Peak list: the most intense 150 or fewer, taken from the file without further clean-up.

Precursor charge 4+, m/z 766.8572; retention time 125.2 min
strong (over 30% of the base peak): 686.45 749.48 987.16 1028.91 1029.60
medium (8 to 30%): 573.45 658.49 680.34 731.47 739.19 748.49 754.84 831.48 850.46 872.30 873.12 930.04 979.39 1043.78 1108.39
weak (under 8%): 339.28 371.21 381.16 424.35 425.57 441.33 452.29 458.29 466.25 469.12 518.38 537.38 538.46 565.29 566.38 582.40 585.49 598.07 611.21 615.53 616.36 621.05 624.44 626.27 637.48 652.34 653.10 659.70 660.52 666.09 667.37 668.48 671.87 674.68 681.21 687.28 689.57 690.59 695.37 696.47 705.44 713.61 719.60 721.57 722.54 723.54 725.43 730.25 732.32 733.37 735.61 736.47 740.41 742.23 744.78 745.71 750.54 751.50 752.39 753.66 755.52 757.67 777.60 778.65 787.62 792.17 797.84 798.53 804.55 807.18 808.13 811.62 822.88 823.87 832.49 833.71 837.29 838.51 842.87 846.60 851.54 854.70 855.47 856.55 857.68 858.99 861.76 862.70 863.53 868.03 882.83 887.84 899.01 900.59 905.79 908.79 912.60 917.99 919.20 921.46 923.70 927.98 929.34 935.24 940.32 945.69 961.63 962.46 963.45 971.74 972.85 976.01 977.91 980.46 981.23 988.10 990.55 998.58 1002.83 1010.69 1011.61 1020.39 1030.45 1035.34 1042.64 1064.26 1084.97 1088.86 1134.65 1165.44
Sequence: INTYDWFK[Label:13C(6)15N(2)]EHLTSVDDIENYDSTDK[Label:13C(6)15N(2)]
Confidence in the match: secure, 99%
Modified residues: a heavy SILAC label on K8 and a heavy SILAC label on K25 | Molecular formula: C123[13C]12H194N28[15N]4O49 | Theoretical neutral mass: 3063.3956 Da | Intensity explained: 22% | Taxon: Staphylococcus aureus | Observed mass: 3063.400 Da | Residues whose order the peaks leave open: I1-T12, S13-V14, S22-K25
Fragment ions: 458.29 is y(4) | 573.45 is y(5) | 736.47 is y(6) | 850.46 is y(7) | 979.39 is y(8) | 754.84 is y(13)^2 | 872.30 is b(14)^2 | 987.16 is b(16)^2 | 658.49 is b(16)^3 | 1043.78 is b(17)^2 | 1108.39 is b(18)^2 | 739.19 is b(18)^3 | 831.48 is b(20)^3 | 851.54 is y(7) M+1 | 980.46 is y(8) M+1

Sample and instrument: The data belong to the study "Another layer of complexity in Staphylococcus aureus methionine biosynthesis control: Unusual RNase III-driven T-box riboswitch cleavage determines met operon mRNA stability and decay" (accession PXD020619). The sample is from Staphylococcus aureus subsp. aureus str. Newman. Proteolysis: trypsin. Precursors were fragmented using CID. Low-resolution MS/MS; allow 0.5 m/z on fragment masses.